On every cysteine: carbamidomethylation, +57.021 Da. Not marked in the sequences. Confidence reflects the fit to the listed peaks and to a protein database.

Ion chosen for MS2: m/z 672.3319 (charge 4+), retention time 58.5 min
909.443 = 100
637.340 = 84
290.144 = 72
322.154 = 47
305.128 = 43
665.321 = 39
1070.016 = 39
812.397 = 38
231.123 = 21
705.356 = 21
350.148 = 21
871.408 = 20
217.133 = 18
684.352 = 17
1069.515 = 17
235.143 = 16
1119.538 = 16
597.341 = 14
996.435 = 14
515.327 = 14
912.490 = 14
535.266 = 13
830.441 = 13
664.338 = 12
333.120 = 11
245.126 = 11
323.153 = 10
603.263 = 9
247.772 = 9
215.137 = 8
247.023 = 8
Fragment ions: 290.144 y2+, 665.321 y5+, 812.397 y6+, 909.443 y7+, 1069.515 y16++, 350.148 b2+, 322.154 a2+, 217.133 int PF-CO, 245.126 int PF, 1070.016 y16++ isotope
Possible peptides:
* WYVVQTNYDRWKHPFFLDDR selected as M+1 | high
Modified residues: none
Chemical formula: C128H173N33O32
Monoisotopic mass: 2684.2924 Da
Protein match: Acid ceramidase (ASAH1, Q13510)
Residues: 314-333
Species: Homo sapiens
Residues whose order the peaks leave open: W1-Y2, Q5-H13, F16-D18, D19-R20

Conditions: Source organism: Homo sapiens. Urine proteins processed on an MStern blot membrane plate, digested, analysed by LC-MS/MS on a Q Exactive with a 75 min gradient in DDA mode, 4 ul injection. The digesting enzyme was trypsin. Ions fragmented via HCD.